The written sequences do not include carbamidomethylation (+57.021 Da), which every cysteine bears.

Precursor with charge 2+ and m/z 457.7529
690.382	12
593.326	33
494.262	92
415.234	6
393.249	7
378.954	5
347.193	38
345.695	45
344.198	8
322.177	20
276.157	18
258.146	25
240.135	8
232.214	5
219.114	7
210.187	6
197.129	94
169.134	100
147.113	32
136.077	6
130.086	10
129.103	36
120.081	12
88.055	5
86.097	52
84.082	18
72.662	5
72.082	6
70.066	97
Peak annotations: 147.113 = y1, 276.157 = y2, 347.193 = y3, 494.262 = y4, 593.326 = y5, 690.382 = y6, 345.695 = y6^2, 322.177 = b3, 129.103 = y1-H2O, 130.086 = y1-NH3, 258.146 = y2-H2O, 197.129 = a2, 219.114 = int FA, 344.198 = int PVF, 415.234 = int PVFA, 70.066 = immonium P, 72.082 = immonium V, 84.082 = immonium K-NH3, 86.097 = immonium L/I, 120.081 = immonium F
Sequence: (pyro)-QLPVFAEK, probability 99%
Formula: C44H67N9O12 | Calculated monoisotopic mass: 913.4909 Da | Mass error: +0.4 ppm | Measured neutral mass: 913.491 Da | Order not shown by the fragments: Q1-L2

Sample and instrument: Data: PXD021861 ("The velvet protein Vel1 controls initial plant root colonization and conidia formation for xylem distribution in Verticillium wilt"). Sampled organism(s): Verticillium dahliae JR2. Sample details: strain: JR2; material: mycelium; medium: potato dextrose medium; time: 72 h growth; extract: GFP-Trap affinity pull-down. Protease: trypsin. Acquired on Q Exactive HF. Fragment peaks have been charge-reduced to 1+ wherever their charge could be determined.